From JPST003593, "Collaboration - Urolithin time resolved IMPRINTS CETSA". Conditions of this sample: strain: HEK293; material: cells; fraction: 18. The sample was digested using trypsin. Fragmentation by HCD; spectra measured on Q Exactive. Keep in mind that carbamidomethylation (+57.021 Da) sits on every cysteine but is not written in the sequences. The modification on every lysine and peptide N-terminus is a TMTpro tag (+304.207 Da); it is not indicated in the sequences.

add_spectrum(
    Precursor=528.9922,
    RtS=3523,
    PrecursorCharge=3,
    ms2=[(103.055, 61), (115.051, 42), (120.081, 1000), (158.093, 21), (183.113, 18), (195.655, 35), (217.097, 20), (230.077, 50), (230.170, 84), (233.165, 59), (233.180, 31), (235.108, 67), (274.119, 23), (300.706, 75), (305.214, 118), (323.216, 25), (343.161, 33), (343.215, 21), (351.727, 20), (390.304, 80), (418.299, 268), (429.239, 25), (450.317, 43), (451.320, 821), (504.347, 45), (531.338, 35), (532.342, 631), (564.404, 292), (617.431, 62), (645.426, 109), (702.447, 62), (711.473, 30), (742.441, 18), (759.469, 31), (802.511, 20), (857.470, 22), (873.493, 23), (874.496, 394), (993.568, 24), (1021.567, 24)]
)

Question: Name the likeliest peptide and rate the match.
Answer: LNLGGDFIK
Posterior probability: 0.99
Lower-ranked matches: none close

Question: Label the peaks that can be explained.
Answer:
115.051,internal GG
120.081,immonium F
230.077,internal GGD
305.214,cleaved tag
343.161,internal LGGD
390.304,a1
418.299,b1
451.320,y1
504.347,a2
532.342,b2
564.404,y2
617.431,a3
645.426,b3
702.447,b4
711.473,y3
742.441,b5-NH3
759.469,b5
857.470,b6-NH3
874.496,b6
993.568,a7
1021.567,b7

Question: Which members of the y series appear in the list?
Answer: y1, y2 and y3.